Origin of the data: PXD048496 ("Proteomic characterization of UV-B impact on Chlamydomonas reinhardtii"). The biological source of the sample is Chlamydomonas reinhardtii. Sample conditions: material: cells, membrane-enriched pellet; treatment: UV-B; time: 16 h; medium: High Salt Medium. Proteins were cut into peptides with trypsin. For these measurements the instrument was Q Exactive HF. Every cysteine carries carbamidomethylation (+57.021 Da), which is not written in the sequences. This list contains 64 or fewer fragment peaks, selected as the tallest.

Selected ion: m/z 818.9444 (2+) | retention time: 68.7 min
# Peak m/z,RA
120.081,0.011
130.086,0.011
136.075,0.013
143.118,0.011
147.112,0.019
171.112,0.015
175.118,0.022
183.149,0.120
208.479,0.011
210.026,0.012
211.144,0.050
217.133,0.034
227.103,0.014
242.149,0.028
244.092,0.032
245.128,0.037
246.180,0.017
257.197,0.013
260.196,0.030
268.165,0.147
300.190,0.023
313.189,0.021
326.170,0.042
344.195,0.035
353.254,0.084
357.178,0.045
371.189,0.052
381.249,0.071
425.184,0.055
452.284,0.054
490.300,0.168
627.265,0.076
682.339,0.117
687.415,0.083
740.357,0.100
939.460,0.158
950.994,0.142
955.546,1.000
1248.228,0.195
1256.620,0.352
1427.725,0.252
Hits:
* PLGLADDPEVLQELK, probability 99%
Elemental formula: C73H121N17O25
Calculated mass: 1635.8720 Da
Precursor mass error: +1.4 ppm
Share of listed intensity explained: 60%
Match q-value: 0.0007
From protein: Chlorophyll a-b binding protein, chloroplastic (lhcb5, Q9FEK6)
Taxon: Chlamydomonas reinhardtii
Observed mass: 1635.874 Da
Specificity: one end was not made by the enzyme
Peaks accounted for:
- y1, 147.112
- y2, 260.196
- y8, 955.546
- y11, 1256.620
- b2, 211.144
- b3, 268.165
- b4, 381.249
- b5, 452.284
- b7, 682.339
- y1-NH3, 130.086
- a2, 183.149
- a4, 353.254
- internal-LG-CO, 143.118
- internal-LG, 171.112
- internal-PE, 227.103
- internal-LQ, 242.149
- internal-PEV, 326.170
- internal-GLAD, 357.178
- internal-LQE, 371.189